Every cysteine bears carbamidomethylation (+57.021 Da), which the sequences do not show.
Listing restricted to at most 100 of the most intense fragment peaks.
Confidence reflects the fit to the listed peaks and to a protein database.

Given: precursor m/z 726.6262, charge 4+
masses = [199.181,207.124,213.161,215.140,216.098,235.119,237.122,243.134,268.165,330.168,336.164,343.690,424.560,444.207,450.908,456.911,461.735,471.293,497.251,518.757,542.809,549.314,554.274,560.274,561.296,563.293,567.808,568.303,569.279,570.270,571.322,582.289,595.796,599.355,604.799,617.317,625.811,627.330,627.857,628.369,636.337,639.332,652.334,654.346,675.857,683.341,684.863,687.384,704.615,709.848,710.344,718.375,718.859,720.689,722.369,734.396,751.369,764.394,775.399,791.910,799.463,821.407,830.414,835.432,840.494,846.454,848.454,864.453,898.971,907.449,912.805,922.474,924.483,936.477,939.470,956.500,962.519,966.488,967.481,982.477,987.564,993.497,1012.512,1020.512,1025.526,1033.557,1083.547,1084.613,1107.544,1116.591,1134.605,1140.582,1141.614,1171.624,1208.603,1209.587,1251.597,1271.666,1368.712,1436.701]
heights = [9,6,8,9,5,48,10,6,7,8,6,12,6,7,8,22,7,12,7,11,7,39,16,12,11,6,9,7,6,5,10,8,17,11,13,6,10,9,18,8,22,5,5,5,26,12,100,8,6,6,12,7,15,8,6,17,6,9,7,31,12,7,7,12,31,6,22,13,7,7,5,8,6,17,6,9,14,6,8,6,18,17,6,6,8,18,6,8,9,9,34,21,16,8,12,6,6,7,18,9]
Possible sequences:
1) APGSLHSTLENTLDVPHTAYLHGGLFR (confident, 99%)
Modifications: none
Mass error: +1.1 ppm
Bonds covered: 16 of 26
Marked peaks: 684.86 y12 2+, 235.12 internal PH, 549.31 y5, 1134.61 y10, 791.91 y14 2+, 675.86 y12-H2O 2+, 456.91 y12 3+, 848.45 y15 2+, 636.34 y11 2+, 1033.56 y9, 1368.71 y12, 595.80 b12-H2O 2+, 734.40 y13 2+, 993.50 b10, 554.27 b11 2+, 718.86 b14 2+, 962.52 y8, 864.45 b9, 604.80 b12 2+, 799.46 y7, 710.34 b14-NH3 2+, 343.69 y6 2+, 567.81 y10 2+, 215.14 internal TL, 1107.54 b11, 627.33 y11-H2O 2+, 1116.59 y10-H2O, 1436.70 b14, 330.17 internal TLD, 497.25 b10 2+, 718.38 y19 3+, 1271.67 y11, 444.21 internal NTLD, 898.97 y16 2+, 563.29 b6, 722.37 prec-NH3 4+, 751.37 b8, 709.85 b14-H2O 2+, 424.56 y11 3+, 846.45 b9-H2O, 1020.51 y18 2+, 336.16 internal PHT, 243.13 internal LE, 207.12 internal PH-CO, 216.10 internal NT, 652.33 b13-H2O 2+, 570.27 internal PHTAY

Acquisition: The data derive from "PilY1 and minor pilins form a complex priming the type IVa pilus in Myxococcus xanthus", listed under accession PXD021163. The sample under study is from Myxococcus xanthus DK 1622. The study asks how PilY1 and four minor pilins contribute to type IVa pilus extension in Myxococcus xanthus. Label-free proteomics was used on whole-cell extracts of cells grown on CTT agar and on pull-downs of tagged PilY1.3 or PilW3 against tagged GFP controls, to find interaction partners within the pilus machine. Sample details: strain: DK1622 derivative. Peptides were produced with trypsin as the protease. Acquisition instrument: Q Exactive.